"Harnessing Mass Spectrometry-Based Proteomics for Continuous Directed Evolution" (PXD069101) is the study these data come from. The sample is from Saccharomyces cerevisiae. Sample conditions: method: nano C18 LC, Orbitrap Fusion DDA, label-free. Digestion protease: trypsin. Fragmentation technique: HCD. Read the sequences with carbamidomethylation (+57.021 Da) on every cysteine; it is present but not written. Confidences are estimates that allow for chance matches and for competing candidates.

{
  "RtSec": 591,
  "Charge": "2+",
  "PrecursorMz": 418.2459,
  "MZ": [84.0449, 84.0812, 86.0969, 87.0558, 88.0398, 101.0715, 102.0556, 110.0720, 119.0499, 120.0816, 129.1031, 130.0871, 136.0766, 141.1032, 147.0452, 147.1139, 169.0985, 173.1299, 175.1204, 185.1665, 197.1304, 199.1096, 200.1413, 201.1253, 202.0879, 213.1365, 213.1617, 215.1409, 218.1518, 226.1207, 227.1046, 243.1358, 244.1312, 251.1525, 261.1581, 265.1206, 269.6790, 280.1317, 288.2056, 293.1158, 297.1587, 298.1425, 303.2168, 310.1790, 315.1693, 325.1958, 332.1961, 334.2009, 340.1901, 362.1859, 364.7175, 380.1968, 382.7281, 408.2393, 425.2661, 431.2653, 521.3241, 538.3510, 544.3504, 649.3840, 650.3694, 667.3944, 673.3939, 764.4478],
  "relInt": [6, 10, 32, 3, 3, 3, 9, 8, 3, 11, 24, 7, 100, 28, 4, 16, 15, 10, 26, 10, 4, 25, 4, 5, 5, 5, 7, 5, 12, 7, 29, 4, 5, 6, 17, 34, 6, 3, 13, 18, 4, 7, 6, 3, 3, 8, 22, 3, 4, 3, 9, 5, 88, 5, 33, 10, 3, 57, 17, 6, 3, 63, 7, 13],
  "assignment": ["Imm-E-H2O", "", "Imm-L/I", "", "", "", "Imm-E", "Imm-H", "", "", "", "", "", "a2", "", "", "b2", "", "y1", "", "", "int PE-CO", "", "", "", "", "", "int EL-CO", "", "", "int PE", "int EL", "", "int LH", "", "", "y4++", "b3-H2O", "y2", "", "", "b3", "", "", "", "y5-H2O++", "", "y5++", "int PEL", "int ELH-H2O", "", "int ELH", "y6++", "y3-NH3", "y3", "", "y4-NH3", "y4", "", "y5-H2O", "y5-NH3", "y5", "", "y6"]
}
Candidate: APELHLR
Certainty: secure, 99%
Alternatives: -
Formula: C37H62N12O10
Theoretical neutral mass: 834.4712 Da
Mass error: +7.2 ppm
Intensity explained: 56%
Protein: Adenylyl-sulfate kinase (MET14, Q02196)
Residues: 169-175
Taxon: Saccharomyces cerevisiae
Residues the ladder does not order: none
Probably co-isolated: YELVANK, 2+, precursor 418.73. Ions: y1 147.11, y2 261.16, b2 293.12, y3 332.20, y4 431.27, y5 544.35, y6 673.39